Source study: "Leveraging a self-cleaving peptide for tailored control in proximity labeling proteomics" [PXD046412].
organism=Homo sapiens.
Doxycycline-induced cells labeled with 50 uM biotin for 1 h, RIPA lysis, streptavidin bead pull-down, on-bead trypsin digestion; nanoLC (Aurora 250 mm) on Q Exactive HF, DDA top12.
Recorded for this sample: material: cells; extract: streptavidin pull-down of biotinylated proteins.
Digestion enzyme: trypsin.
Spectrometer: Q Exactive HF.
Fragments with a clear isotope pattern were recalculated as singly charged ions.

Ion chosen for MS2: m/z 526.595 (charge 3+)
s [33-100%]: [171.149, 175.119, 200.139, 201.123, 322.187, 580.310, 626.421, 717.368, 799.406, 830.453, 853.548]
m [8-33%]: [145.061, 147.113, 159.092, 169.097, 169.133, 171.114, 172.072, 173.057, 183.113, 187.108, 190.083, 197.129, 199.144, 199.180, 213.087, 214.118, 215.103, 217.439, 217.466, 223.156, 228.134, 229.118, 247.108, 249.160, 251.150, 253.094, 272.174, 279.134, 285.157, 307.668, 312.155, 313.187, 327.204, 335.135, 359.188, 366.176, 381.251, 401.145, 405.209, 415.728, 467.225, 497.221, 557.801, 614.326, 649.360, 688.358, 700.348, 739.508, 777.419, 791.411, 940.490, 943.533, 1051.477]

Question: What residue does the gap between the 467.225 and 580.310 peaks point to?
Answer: The interval measures 113.085 and matches leucine or isoleucine (L/I), residue mass 113.084.

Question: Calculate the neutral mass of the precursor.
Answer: 1576.763 Da, which is the difference m/z − 1.00728 multiplied by 3.

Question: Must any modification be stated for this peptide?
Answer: Negative.

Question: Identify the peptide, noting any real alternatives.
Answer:
#1 GDQYGNILHLYER, confident, 99%

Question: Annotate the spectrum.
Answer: 145.061 -> a2, 173.057 -> b2, 175.119 -> y1, 285.157 -> int GNI, 335.135 -> int YGN, 359.188 -> y5^2, 415.728 -> y6^2, 467.225 -> y3, 557.801 -> y9^2, 580.310 -> y4, 700.348 -> y5-NH3, 717.368 -> y5, 830.453 -> y6, 943.533 -> y7

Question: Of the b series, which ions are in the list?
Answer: b2.

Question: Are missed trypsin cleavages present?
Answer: No site was missed.